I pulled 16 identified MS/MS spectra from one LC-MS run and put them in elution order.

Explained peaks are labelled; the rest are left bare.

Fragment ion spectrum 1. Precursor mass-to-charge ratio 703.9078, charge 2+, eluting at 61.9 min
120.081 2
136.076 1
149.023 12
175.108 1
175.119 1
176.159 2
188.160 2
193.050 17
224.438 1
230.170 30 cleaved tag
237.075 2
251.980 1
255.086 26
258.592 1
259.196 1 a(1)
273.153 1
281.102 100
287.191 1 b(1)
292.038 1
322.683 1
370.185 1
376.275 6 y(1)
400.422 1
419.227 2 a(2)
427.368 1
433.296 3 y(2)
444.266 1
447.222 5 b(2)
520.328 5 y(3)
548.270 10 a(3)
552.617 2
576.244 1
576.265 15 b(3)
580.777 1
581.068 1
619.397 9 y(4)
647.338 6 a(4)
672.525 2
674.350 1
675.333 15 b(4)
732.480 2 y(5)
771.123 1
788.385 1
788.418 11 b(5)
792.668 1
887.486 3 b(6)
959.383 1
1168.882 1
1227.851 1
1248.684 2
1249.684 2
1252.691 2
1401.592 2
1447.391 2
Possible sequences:
- [TMT6plex]-GC[Carbamidomethyl]EVIVSGK[TMT6plex] [confident, 99%]

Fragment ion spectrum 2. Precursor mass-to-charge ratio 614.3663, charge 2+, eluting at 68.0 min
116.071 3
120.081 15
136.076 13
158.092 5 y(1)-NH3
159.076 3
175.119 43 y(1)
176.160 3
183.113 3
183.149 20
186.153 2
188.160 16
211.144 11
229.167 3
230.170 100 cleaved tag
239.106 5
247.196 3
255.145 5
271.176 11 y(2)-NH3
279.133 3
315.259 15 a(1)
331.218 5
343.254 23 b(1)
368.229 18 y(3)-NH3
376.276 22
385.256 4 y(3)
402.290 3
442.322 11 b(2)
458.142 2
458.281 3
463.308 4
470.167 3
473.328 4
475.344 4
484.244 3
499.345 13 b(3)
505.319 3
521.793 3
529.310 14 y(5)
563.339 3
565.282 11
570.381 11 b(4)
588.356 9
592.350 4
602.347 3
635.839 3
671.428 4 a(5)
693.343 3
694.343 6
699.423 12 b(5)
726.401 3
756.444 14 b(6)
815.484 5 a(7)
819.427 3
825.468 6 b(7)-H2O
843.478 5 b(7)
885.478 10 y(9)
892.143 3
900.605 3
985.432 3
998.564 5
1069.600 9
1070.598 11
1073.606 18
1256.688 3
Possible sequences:
- [TMT6plex]-LVGAEGSPIR [confident, 99%]

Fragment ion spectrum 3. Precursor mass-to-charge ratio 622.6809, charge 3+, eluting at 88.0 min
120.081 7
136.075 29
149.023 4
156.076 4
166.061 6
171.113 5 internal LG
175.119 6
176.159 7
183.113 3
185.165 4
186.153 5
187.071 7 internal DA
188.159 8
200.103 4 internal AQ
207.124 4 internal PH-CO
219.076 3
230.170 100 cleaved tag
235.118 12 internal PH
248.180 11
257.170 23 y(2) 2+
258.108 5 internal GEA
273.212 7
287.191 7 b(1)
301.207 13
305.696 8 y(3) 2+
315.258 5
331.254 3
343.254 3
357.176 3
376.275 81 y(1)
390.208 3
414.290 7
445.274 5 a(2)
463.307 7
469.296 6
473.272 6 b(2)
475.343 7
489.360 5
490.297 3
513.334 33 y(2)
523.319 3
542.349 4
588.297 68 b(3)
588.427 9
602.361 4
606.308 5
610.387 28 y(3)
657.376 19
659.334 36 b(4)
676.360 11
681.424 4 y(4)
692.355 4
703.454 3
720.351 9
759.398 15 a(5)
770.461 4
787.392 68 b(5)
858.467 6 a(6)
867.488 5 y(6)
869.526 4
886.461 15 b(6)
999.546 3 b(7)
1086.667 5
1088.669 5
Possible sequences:
- [TMT6plex]-GWDAQVLGEAPHK[TMT6plex] [confident, 99%]

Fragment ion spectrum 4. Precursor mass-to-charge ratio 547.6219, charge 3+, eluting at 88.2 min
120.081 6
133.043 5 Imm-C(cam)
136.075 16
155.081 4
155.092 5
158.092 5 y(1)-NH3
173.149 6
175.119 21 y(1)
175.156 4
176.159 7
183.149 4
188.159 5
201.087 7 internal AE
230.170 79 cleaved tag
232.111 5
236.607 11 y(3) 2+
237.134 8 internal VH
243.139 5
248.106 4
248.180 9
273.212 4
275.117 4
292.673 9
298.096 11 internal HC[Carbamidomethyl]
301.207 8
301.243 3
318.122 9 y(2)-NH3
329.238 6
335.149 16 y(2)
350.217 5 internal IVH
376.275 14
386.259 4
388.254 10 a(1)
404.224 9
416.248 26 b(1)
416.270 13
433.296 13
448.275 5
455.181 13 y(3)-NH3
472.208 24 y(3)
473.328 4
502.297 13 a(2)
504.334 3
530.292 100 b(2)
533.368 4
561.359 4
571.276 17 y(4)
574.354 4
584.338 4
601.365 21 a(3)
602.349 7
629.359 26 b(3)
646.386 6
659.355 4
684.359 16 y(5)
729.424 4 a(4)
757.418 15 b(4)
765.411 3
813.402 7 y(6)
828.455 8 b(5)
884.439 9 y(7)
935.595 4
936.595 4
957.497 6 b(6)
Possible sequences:
- [TMT6plex]-WNVQAEIVHC[Carbamidomethyl]R [confident, 99%]

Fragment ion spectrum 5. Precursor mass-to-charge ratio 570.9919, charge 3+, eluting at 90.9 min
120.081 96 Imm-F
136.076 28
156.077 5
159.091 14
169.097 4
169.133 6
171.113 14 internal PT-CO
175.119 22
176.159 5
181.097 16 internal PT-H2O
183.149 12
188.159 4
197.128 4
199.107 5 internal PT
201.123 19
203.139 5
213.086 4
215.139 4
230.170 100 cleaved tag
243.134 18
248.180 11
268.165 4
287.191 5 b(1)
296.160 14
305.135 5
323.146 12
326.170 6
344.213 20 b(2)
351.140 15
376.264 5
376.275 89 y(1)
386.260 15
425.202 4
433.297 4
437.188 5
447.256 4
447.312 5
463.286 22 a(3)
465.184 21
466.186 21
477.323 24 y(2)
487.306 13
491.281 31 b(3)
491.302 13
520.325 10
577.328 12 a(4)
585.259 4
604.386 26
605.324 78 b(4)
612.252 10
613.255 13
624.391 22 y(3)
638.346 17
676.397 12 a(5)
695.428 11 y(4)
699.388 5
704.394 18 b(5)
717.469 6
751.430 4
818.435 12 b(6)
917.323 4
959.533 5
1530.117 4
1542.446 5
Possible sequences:
- [TMT6plex]-GGFNVNPTAFTK[TMT6plex] [confident, 99%]

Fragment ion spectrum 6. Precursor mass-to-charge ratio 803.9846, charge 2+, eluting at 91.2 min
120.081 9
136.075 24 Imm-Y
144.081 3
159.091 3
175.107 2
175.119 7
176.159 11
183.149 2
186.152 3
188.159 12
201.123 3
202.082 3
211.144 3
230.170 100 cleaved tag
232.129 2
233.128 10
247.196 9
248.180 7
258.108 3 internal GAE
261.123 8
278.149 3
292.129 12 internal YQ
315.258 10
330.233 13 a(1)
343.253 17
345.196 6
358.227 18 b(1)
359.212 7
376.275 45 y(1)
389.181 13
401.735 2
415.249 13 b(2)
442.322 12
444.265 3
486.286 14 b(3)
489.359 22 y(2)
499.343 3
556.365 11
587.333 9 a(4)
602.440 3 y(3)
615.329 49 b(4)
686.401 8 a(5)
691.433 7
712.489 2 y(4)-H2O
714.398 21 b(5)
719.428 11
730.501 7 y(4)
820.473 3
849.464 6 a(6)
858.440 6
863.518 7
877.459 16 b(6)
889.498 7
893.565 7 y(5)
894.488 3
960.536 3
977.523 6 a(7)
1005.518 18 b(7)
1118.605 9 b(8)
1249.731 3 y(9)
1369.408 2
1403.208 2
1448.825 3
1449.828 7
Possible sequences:
- [TMT6plex]-QGAEVYQILK[TMT6plex] [confident, 99%]
Protein: Enolase (enoA, A0A2C5X4F3)

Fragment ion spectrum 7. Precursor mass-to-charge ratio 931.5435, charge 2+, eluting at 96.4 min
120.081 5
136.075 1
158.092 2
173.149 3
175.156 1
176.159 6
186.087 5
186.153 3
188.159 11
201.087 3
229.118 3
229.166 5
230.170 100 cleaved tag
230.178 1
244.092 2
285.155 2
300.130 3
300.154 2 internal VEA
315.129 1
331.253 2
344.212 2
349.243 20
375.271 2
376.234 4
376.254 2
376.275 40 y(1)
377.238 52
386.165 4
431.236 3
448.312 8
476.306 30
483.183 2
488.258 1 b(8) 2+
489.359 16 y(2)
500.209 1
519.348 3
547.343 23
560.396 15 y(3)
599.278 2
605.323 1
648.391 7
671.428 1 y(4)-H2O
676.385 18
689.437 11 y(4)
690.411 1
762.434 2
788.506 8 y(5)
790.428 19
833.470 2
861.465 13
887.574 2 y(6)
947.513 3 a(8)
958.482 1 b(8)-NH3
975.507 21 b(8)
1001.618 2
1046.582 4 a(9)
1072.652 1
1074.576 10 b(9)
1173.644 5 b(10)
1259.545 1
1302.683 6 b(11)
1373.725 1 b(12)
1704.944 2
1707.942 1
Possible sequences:
- [Acetyl]-MSSAAAK[TMT6plex]GVVEALK[TMT6plex] [fairly confident, 90%]

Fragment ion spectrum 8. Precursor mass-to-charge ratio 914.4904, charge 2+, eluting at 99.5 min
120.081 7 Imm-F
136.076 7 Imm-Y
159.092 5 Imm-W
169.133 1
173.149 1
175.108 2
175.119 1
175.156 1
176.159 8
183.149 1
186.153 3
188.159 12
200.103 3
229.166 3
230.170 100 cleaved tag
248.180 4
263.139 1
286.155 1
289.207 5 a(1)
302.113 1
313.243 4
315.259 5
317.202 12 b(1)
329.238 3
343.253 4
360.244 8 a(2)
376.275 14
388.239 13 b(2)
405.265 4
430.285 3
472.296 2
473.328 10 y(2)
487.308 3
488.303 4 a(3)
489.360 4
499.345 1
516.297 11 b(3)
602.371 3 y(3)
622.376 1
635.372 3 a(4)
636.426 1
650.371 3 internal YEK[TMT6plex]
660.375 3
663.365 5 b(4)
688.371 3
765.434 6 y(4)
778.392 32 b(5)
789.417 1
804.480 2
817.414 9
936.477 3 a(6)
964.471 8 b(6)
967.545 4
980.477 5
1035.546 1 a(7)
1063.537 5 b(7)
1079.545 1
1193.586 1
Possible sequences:
- [TMT6plex]-SAQFDWVYEK[TMT6plex]P [confident, 99%]

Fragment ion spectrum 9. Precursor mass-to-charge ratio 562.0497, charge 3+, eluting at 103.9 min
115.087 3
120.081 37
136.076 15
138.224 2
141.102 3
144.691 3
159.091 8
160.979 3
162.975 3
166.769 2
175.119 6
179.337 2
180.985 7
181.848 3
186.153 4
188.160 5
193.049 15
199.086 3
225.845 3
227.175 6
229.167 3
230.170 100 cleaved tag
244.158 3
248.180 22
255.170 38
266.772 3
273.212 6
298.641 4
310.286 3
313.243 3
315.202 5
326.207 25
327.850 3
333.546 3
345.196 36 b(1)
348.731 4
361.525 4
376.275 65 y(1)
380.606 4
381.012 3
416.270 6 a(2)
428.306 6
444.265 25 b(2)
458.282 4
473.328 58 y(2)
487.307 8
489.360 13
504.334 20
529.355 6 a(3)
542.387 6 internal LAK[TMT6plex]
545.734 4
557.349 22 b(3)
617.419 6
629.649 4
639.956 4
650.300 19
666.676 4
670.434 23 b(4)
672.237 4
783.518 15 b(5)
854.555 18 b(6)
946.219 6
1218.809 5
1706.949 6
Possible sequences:
- [TMT6plex]-DVLLLAK[TMT6plex]PK[TMT6plex] [confident, 99%]

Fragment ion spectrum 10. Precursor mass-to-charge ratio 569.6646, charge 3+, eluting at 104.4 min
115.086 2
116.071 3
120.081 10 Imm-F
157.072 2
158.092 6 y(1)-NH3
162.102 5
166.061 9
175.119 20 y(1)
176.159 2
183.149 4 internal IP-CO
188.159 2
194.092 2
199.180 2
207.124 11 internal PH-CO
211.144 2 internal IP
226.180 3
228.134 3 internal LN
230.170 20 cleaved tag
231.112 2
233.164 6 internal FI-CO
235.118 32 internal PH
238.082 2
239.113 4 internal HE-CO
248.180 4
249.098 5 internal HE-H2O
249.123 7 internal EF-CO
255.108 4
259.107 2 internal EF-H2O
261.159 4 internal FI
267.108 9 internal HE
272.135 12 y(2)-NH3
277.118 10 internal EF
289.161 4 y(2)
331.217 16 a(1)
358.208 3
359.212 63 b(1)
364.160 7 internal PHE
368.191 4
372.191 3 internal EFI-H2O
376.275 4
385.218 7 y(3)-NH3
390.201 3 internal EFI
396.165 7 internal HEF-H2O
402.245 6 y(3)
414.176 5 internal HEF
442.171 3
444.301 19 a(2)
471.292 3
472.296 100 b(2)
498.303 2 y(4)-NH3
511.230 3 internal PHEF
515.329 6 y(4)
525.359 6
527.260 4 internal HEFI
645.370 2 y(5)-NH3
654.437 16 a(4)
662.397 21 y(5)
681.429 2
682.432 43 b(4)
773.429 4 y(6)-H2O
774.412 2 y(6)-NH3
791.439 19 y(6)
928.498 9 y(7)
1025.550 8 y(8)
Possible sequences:
- [TMT6plex]-EIPLPHEFILNR [confident, 99%]

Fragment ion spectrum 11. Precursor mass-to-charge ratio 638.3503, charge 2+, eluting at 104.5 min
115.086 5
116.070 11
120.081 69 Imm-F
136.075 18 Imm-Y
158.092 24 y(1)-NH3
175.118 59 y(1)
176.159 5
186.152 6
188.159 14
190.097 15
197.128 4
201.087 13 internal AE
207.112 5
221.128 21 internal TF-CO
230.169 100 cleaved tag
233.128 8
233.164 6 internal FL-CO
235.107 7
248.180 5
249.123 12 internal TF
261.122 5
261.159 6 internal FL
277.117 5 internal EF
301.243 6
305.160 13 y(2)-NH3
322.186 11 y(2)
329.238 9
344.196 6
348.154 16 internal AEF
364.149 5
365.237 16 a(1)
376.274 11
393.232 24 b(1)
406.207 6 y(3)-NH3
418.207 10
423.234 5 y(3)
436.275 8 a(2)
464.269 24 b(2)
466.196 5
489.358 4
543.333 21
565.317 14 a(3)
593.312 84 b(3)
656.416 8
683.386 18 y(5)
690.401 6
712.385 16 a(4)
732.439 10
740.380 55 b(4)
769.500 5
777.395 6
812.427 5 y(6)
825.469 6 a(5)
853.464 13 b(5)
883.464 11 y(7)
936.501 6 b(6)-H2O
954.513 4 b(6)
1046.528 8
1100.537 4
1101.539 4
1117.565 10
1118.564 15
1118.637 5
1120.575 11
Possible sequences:
- [TMT6plex]-YAEFLTFR [confident, 99%]

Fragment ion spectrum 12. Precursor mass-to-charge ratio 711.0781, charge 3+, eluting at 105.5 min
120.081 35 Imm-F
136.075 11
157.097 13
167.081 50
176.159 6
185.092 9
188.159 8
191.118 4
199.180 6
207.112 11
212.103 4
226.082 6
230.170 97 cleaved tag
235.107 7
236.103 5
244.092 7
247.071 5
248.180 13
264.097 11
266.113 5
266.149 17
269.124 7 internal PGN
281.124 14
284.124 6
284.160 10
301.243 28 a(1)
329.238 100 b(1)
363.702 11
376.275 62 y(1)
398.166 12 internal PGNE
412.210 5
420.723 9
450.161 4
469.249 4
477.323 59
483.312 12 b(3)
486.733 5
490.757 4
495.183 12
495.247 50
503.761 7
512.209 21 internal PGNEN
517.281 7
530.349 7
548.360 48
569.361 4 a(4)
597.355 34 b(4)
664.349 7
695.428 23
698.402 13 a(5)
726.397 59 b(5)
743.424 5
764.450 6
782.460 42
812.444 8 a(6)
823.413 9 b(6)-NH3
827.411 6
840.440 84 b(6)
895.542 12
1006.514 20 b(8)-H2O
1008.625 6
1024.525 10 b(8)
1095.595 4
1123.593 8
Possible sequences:
- [TMT6plex]-VPGNENPSILISFASK[TMT6plex] [fairly confident, 90%]

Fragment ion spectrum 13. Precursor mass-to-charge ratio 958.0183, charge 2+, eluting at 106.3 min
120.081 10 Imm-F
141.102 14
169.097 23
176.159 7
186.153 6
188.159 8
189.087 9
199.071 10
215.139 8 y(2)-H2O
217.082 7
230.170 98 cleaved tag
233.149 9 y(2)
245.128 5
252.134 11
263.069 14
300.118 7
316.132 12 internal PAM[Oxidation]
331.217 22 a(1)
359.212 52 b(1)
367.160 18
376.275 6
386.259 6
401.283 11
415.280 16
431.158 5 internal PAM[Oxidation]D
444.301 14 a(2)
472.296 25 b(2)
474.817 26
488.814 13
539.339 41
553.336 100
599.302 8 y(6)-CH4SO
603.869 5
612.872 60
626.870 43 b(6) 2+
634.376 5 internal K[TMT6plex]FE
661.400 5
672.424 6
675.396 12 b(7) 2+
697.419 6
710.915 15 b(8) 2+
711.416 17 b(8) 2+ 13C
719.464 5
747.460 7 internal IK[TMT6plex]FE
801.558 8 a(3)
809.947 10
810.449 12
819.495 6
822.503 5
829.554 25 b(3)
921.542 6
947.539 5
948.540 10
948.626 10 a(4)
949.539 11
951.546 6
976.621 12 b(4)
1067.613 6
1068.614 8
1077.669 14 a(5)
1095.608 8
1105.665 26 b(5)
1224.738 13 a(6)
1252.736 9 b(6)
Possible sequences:
- [TMT6plex]-EIK[TMT6plex]FEFPAM[Oxidation]DTL [confident, 99%]

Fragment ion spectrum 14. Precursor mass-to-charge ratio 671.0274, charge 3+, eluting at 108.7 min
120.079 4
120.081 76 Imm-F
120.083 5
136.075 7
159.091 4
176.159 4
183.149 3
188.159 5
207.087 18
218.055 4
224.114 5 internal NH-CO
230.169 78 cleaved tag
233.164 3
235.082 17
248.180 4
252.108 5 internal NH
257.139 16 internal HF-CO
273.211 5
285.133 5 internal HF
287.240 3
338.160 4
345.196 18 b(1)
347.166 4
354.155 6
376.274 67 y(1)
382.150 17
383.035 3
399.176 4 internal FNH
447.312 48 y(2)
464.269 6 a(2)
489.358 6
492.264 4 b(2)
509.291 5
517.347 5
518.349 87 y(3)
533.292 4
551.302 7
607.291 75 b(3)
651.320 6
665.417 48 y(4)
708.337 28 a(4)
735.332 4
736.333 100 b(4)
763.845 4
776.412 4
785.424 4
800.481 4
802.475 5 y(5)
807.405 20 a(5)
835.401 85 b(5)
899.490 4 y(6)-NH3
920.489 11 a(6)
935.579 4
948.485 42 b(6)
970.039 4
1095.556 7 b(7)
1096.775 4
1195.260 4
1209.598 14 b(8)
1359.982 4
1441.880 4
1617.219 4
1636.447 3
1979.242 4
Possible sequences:
- [TMT6plex]-DFDEVLFNHFAAK[TMT6plex] [confident, 99%]

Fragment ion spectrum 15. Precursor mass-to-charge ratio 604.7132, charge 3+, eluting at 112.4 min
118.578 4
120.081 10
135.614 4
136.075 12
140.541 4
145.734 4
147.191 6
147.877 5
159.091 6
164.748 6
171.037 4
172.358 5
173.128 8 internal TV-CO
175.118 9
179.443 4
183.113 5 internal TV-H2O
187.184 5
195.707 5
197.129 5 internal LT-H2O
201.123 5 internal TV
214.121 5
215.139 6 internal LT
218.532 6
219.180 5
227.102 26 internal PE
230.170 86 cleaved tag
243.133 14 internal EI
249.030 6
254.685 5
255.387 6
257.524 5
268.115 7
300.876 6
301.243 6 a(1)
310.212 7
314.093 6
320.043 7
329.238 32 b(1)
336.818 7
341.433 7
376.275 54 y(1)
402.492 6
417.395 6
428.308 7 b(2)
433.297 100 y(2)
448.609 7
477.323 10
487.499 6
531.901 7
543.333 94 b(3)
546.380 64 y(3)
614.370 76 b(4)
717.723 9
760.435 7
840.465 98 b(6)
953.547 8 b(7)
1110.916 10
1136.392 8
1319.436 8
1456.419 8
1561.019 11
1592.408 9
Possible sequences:
- [TMT6plex]-VVDAPEILTVLGK[TMT6plex] [confident, 99%]

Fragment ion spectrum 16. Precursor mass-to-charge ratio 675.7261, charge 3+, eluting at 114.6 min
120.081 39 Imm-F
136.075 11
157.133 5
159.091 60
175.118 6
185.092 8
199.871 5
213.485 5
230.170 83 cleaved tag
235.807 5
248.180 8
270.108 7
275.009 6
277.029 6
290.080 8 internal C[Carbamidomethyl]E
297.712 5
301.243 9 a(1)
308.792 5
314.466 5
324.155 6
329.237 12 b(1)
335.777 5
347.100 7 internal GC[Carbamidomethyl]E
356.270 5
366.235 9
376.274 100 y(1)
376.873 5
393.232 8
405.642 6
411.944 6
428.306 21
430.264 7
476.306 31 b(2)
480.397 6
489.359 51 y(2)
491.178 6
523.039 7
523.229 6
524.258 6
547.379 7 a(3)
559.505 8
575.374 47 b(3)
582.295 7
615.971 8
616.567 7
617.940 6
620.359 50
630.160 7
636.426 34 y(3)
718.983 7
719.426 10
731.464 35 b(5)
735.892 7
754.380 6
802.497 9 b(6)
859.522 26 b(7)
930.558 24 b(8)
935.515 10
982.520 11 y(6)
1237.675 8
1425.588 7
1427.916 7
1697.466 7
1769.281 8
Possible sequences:
- [TMT6plex]-VFVVGAGALGC[Carbamidomethyl]EFLK[TMT6plex] [confident, 99%]

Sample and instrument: Proteins were digested with trypsin. Recorded with HCD fragmentation (instrument: Q Exactive).